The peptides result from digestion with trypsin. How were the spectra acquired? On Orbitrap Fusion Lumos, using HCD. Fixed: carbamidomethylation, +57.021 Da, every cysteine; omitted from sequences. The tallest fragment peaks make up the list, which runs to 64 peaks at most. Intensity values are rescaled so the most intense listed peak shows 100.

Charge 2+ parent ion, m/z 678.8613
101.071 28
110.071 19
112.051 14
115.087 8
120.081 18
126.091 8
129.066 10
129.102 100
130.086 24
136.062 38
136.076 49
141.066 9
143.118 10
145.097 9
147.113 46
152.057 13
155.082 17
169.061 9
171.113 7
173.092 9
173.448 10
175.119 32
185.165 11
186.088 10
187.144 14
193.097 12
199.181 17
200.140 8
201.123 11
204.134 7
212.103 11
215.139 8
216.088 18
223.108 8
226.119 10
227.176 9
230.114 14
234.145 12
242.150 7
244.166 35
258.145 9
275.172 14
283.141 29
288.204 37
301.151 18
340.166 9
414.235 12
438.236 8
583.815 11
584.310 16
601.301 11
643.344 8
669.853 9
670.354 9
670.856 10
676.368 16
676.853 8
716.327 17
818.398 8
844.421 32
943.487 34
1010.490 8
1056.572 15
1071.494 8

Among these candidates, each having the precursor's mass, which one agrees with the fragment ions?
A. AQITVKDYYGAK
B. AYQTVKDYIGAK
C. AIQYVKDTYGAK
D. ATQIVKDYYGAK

ATQIVKDYYGAK, candidate D. Ion types: b and y; matched: 9 for A, 3 for B, 4 for C and 12 for D.

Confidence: 99%
Matched peaks:
* 101.071 = immonium Q
* 129.102 = y1-18
* 130.086 = y1-17
* 136.076 = immonium Y
* 145.097 = a2
* 147.113 = y1
* 155.082 = b2-18
* 173.092 = b2
* 200.140 = y2-18
* 201.123 = y2-17
* 258.145 = y3-17
* 275.172 = y3
* 283.141 = b3-18
* 301.151 = b3
* 414.235 = b4
* 438.236 = y4
* 583.815 = y10-18^2
* 584.310 = y10-17^2
* 601.301 = y5
* 643.344 = y11^2
* 669.853 = prec-18^2
* 670.354 = prec-17^2
* 670.856 = prec-17^2 M+1
* 716.327 = y6
* 844.421 = y7
* 943.487 = y8
* 1056.572 = y9